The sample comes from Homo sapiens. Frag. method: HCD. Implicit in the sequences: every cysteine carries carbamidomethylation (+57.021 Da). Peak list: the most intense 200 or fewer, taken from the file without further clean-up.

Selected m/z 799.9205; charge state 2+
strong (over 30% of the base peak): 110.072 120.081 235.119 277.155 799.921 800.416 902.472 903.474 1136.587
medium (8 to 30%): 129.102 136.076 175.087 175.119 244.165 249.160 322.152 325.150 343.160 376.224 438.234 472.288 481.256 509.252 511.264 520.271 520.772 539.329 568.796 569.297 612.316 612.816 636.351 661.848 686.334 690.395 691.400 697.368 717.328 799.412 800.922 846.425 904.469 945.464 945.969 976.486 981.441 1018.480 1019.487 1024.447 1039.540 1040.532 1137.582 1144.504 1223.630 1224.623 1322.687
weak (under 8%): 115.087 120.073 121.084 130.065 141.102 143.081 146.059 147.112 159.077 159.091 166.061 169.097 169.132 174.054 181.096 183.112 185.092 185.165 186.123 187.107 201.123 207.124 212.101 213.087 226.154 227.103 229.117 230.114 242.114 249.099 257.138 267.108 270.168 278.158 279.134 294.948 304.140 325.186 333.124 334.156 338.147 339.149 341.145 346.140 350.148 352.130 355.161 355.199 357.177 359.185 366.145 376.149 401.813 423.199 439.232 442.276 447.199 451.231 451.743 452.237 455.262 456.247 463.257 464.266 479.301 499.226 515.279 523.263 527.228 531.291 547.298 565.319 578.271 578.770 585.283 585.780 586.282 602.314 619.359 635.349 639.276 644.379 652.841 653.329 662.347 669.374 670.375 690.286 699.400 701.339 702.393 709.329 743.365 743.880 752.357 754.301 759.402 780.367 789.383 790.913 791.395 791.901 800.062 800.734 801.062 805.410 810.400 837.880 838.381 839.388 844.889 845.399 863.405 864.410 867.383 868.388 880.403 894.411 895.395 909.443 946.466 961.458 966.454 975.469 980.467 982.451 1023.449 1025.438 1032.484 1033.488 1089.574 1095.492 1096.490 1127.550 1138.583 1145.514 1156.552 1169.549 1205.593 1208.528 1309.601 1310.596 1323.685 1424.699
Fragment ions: 175.119 -> y(1) +R, 472.288 -> y(4) +PSL, 619.359 -> y(5) +F, 690.395 -> y(6) +A, 902.472 -> y(8) +PD, 451.743 -> y(8)++, 1039.540 -> y(9) +H, 520.271 -> y(9)++, 1136.587 -> y(10) +P, 568.796 -> y(10)++, 1223.630 -> y(11) +S, 612.316 -> y(11)++, 1322.687 -> y(12) +V, 661.848 -> y(12)++, 277.155 -> b(2) +LY, 376.224 -> b(3) +V, 463.257 -> b(4) +S, 697.368 -> b(6) +PH, 909.443 -> b(8) +PD, 1127.550 -> b(10) +AF, 455.262 -> y(4)-NH3, 511.264 -> y(9)-H2O++, 652.841 -> y(12)-H2O++, 653.329 -> y(12)-NH3++, 249.160 -> a(2), 669.374 -> a(6), 790.913 -> parent-H2O++, 799.921 -> parent++, 169.097 -> VS-H2O internal, 183.112 -> SL-H2O internal, 185.092 -> SP internal, 187.107 -> VS internal, 201.123 -> SL internal, 207.124 -> PH-CO internal, 213.087 -> PD internal, 235.119 -> PH internal, 304.140 -> SPH-H2O internal, 322.152 -> SPH internal, 350.148 -> HPD internal, 447.199 -> PHPD internal, 110.072 -> H immonium, 120.081 -> F immonium, 136.076 -> Y immonium, 121.084 -> F immonium isotope, 278.158 -> b(2) isotope, 520.772 -> y(9)++ isotope, 569.297 -> y(10)++ isotope, 612.816 -> y(11)++ isotope, 662.347 -> y(12)++ isotope, 670.375 -> a(6) isotope, 691.400 -> y(6) isotope, 800.416 -> parent++ isotope, 800.922 -> parent++ 2nd isotope, 903.474 -> y(8) isotope, 904.469 -> y(8) 2nd isotope, 1137.582 -> y(10) isotope, 1138.583 -> y(10) 2nd isotope, 1224.623 -> y(11) isotope, 1323.685 -> y(12) isotope
Call: LYVSPHPDAFPSLR 0.99
Modifications: none
Theoretical neutral mass: 1597.8253 Da
Intensity explained: 58%
Precursor neutral mass: 1597.826 Da
Stretches of unproven order: L1-Y2, P7-D8, P11-L13